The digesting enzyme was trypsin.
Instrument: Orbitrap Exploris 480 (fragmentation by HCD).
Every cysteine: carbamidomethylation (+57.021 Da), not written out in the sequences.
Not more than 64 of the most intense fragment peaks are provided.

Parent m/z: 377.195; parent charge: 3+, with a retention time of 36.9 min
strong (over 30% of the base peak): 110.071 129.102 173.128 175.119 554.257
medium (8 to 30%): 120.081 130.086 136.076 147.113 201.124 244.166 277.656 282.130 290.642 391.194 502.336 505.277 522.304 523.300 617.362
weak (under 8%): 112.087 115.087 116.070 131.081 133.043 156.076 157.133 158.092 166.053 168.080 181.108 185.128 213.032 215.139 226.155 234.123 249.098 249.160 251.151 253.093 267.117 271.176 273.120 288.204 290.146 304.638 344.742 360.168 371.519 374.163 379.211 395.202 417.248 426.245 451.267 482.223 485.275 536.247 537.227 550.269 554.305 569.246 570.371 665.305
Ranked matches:
1. CGRPHAYIR (confidence 0.50)
2. CGRPHAYLR (confidence 0.50)
These differ only by I and L, which have the same mass.
Annotation (first sequence):
mz,ion
175.119,y1 +R
288.204,y2 +I
451.267,y3 +Y
522.304,y4 +A
485.275,y8++
374.163,b3 +CGR
304.638,b5++ +PH
158.092,y1-NH3
271.176,y2-NH3
505.277,y4-NH3
133.043,a1
371.519,prec-NH3+++
110.071,H immonium
112.087,R-NH3 immonium
136.076,Y immonium